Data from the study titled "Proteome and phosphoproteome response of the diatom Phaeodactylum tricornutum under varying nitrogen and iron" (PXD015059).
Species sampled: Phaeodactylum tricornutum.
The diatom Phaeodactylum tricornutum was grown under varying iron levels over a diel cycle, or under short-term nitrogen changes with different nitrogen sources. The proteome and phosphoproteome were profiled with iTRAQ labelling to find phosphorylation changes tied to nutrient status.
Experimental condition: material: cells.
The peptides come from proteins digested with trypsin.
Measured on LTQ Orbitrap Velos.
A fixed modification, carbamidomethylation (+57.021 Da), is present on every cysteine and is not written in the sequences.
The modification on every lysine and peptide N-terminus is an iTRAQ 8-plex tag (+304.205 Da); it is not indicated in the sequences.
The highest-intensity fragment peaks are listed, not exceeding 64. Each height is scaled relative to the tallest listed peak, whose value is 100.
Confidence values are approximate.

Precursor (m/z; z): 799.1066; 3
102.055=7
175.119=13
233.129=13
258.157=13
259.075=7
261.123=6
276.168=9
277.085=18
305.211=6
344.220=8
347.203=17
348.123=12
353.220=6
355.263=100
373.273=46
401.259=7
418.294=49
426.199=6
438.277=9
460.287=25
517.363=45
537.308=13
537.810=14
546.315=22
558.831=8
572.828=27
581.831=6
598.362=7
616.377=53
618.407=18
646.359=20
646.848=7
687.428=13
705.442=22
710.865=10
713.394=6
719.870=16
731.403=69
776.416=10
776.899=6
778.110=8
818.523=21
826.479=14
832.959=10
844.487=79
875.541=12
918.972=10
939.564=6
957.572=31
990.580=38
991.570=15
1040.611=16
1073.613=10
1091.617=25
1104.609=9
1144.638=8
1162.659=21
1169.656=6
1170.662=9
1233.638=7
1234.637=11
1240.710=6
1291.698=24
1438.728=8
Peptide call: IVTSLGDTAEM(ox)IIDGVLATR - very strong, 99%
Chemical formula: C96[13C]7H179N26[15N]O35S | Theoretical neutral mass: 2394.2983 Da | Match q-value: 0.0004 | Protein match: Uncharacterized protein (PTTT1_LOCUS31203, A0A8J9SA88) | Location: 102-121 | Taxon: Phaeodactylum tricornutum | Order not shown by the fragments: G15-V16
Peaks accounted for: 844.49 y8, 731.40 y7, 616.38 y6, 418.29 b1, 517.36 b2, 990.58 b7, 957.57 y9, 460.29 y4, 1091.62 b8, 1291.70 b10, 705.44 b4, 818.52 b5, 1162.66 b9, 618.41 b3, 277.09 int EM(ox), 347.20 y3, 1040.61 y10-CH4SO, 826.48 y8-H2O, 687.43 b4-H2O, 258.16 y2-H2O, 175.12 y1, 348.12 int AEM(ox), 875.54 b6, 1073.61 b8-H2O, 276.17 y2, 1104.61 y10, 1438.73 b11, 1144.64 b9-H2O, 1233.64 y11, 598.36 y6-H2O, 259.08 int EM(ox)-H2O, 102.06 Imm-E, 939.56 y9-H2O, 713.39 y7-H2O, 305.21 whole tag, 1169.66 y11-CH4SO